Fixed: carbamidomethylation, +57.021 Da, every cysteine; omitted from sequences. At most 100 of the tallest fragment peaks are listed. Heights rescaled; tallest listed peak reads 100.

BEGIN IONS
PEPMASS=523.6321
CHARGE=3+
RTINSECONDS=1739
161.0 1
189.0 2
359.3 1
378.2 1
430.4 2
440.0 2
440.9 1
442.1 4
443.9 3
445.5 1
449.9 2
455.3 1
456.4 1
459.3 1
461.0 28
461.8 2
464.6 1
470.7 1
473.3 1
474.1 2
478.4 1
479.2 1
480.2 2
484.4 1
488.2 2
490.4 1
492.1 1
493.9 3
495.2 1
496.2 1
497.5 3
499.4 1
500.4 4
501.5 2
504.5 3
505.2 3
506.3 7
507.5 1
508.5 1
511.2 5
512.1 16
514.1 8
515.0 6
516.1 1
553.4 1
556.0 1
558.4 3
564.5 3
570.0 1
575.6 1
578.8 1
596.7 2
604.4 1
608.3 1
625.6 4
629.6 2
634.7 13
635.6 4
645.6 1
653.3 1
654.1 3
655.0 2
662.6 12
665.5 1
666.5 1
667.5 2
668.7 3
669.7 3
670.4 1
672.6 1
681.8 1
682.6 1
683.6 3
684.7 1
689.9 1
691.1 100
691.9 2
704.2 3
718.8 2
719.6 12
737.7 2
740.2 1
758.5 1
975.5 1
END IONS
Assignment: GMGPVQIKQ[+0.9840]AQAKVL (fairly high, 95%)
Modified residues: deamidation on Q9
Chemical formula: C69H121N19O20S
Theoretical neutral mass: 1567.8756 Da
Bond coverage: 8 of 14
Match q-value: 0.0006
Protein: S-adenosylmethionine decarboxylase proenzyme (speH, O34426)
Location: 112-126
Taxon: Bacillus subtilis
Measured neutral mass: 1567.874 Da
Labelled peaks: b2+ = 189.0; y8++ = 443.9; y13+++ = 461.0; y9++ = 500.4; b10++ = 506.3; y5+ = 558.4; y10++ = 564.5; y6+ = 629.6; y12++ = 662.6; y13++ = 691.1; b14++ = 719.6

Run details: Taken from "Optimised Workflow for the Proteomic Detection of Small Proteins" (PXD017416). Sample origin: Bacillus subtilis subsp. subtilis str. 168. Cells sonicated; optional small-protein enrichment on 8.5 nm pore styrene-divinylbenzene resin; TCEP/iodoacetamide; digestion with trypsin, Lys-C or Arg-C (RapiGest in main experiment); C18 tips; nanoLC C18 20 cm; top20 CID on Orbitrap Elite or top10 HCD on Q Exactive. The sample: strain: 168 trp+; material: cells (intracellular proteins); extract: Arg-C digest; method: LTQ Orbitrap Elite, CID. Digestion of the proteins employed trypsin. The data were collected using CID fragmentation. MS2 resolution: low (0.5 m/z tolerance).